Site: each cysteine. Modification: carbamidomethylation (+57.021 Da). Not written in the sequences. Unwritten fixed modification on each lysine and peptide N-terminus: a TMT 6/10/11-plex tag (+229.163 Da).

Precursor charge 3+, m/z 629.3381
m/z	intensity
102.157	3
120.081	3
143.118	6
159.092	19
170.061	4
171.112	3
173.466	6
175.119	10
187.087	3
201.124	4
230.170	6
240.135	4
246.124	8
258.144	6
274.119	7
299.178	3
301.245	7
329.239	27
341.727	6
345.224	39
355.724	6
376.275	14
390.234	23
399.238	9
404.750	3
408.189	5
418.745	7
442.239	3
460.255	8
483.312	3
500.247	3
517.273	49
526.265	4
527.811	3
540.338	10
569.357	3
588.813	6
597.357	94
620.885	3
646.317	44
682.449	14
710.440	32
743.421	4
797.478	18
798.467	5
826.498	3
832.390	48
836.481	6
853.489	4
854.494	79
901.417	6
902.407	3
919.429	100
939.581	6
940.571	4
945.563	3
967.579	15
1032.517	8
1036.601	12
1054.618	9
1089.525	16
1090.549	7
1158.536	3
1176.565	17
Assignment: VPGGGISGISWEGN(deam)GLR
Confidence in the match: very high
Alternative assignments: none
Modifications: deamidation on N14
Precursor mass error: +1.5 ppm
Explained intensity: 85%
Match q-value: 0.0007
Protein: Intraflagellar transport protein 121 (CHLRE_11g475000v5, A8JFR3)
Position in protein: 305-321
Taxon: Chlamydomonas reinhardtii
Measured neutral mass: 1884.992 Da
Order not shown by the fragments: P2-G3, G15-L16
Fragment assignments: 175.119 y1; 345.224 y3; 460.255 y4; 517.273 y5; 646.317 y6; 832.390 y7; 919.429 y8; 1032.517 y9; 1089.525 y10; 1176.565 y11; 329.239 b1; 483.312 b3; 540.338 b4; 597.357 b5; 710.440 b6; 797.478 b7; 854.494 b8; 967.579 b9; 1054.618 b10; 442.239 y4-H2O; 500.247 y5-NH3; 408.189 y7-NH3(2+); 901.417 y8-H2O; 902.407 y8-NH3; 836.481 b8-H2O; 1036.601 b10-H2O; 301.245 a1; 682.449 a6; 826.498 a8; 939.581 a9; 143.118 int(GI-CO); 171.112 int(GI); 201.124 int(IS); 240.135 int(GIS-H2O); 246.124 int(SW-CO); 258.144 int(GIS); 274.119 int(SW); 159.092 immonium W; 230.170 whole tag

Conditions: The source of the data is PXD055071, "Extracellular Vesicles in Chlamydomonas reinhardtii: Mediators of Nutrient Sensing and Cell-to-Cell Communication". Sample organism: Chlamydomonas reinhardtii. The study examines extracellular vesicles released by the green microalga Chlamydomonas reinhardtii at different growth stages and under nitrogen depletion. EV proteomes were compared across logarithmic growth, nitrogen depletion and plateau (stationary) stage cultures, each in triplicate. Sample details: material: extracellular vesicles from culture medium. Cleavage enzyme: trypsin. How were the spectra acquired? On Orbitrap Fusion, using HCD.